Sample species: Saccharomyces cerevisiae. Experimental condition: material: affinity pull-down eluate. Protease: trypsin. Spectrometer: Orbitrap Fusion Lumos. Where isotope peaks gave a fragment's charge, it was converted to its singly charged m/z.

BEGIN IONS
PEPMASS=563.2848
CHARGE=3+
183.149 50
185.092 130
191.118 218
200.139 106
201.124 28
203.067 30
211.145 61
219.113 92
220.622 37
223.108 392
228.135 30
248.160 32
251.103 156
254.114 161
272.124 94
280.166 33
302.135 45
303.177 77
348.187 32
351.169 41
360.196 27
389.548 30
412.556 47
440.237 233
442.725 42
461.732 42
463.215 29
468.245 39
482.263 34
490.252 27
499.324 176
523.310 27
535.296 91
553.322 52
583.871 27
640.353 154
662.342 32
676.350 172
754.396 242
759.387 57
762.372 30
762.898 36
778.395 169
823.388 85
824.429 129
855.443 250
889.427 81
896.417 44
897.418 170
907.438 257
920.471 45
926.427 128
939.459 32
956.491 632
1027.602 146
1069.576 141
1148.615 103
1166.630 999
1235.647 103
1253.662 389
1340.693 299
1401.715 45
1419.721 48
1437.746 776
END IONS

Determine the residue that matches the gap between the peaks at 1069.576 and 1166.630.
A difference of 97.054 is observed; it matches proline (P), residue mass 97.053.

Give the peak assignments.
y2 = 303.177; y3 = 440.237; y3++ = 220.622; y4 = 553.322; y5 = 640.353; y6 = 754.396; y7 = 855.443; y8 = 956.491; y9 = 1069.576; y9++ = 535.296; y10 = 1166.630; y11 = 1253.662; y12 = 1340.693; y13 = 1437.746; y14++ = 762.898; b2 = 251.103; y8-NH3 = 939.459; y10-H2O = 1148.615; y11-H2O = 1235.647; y12-NH3++ = 662.342; a2 = 223.108; internal PL-CO = 183.149; internal SP = 185.092; internal SI = 201.124; internal PL = 211.145; internal SPS-H2O = 254.114; internal SPS = 272.124; internal PSSPL = 482.263

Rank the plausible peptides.
- YSPSSPLTTNSIHQR (99%)

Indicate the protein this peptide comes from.
Serine/threonine protein kinase KIN1 (KIN1, P13185), residues 969 to 983.

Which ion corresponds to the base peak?
m/z 1166.630 is y10: the last 10 residues (PLTTNSIHQR), charge 1+.